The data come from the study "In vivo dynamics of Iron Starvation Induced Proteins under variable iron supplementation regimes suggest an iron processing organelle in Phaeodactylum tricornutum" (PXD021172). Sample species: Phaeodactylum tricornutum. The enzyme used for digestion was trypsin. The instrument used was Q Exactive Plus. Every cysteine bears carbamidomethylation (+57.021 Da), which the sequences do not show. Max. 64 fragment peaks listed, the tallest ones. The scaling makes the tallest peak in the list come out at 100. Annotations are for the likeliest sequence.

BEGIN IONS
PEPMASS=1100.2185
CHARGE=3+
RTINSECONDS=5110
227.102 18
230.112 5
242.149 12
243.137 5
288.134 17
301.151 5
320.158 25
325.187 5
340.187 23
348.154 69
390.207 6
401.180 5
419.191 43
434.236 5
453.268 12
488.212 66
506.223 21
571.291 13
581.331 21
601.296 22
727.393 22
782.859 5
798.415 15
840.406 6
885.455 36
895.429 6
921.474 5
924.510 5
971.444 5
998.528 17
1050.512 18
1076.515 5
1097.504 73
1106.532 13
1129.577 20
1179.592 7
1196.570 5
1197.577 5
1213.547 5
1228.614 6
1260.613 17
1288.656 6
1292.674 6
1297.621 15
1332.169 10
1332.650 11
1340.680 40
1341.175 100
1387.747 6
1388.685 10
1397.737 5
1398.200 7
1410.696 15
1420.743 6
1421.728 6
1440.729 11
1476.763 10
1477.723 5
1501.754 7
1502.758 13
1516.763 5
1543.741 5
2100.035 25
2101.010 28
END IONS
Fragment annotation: 227.102 -> int PE | 242.149 -> int LQ | 320.158 -> a3 | 340.187 -> int LPE | 348.154 -> b3 | 401.180 -> b4-H2O | 419.191 -> b4 | 434.236 -> y4 | 453.268 -> int LPEI | 488.212 -> b5-H2O | 506.223 -> b5 | 571.291 -> y5 | 581.331 -> int PEILQ | 601.296 -> b6-H2O | 727.393 -> y7 | 798.415 -> y8 | 885.455 -> y9 | 998.528 -> y10 | 1050.512 -> y19++ | 1076.515 -> b19-H2O++ | 1129.577 -> y11 | 1260.613 -> y12 | 1332.169 -> y24-NH3++ | 1340.680 -> y24++ | 1341.175 -> y24++ 13C | 1388.685 -> y13 | 1440.729 -> y26++ | 1501.754 -> y14 | 2100.035 -> y19
Peptide candidates:
1) [Acetyl]-SAFASLPEILQPKEEDIQMMLSAGVHTGTR (firm, 99%)
Modifications: acetylation on the N-terminus; Elemental formula: C143H232N38O47S2; Calculated mass: 3297.6373 Da; Intensity explained: 68%; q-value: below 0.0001; From protein: 40S ribosomal protein SA (PTTT1_LOCUS25062, A0A8J9T479); Protein positions: 2-31